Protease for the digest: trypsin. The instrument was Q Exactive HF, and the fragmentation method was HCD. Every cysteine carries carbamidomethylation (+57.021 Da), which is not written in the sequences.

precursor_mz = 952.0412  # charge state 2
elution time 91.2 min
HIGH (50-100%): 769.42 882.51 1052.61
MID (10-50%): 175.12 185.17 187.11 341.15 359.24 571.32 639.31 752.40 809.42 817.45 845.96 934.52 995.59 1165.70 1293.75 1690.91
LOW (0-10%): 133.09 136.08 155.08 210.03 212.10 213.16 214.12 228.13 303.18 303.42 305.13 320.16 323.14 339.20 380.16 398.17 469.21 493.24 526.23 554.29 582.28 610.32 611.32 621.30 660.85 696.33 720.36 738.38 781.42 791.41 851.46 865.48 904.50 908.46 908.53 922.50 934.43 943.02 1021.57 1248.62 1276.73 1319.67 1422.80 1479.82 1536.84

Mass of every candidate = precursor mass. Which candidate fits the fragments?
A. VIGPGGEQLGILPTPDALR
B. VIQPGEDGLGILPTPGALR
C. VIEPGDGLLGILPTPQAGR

A fits best.

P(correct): 99%
Peak assignments: y7 at 769.42 | y10 at 1052.61 | y8 at 882.51 | y11 at 1165.70 | y5 at 571.32 | y1 at 175.12 | y17^2+ at 845.96 | y16^2+ at 817.45 | y3 at 359.24 | y12 at 1293.75 | y9 at 995.59 | y7-17 at 752.40 | internal PGGE at 341.15 | a2 at 185.17 | y17 at 1690.91 | internal PGGEQ at 469.21 | y15 at 1536.84 | b11 at 1021.57 | b8 at 738.38 | y14 at 1479.82 | y13 at 1422.80 | b9 at 851.46 | b2 at 213.16 | y8-17 at 865.48 | internal GP at 155.08 | y5-17 at 554.29 | internal GPG at 212.10 | b8-18 at 720.36 | y12-17 at 1276.73 | b7 at 610.32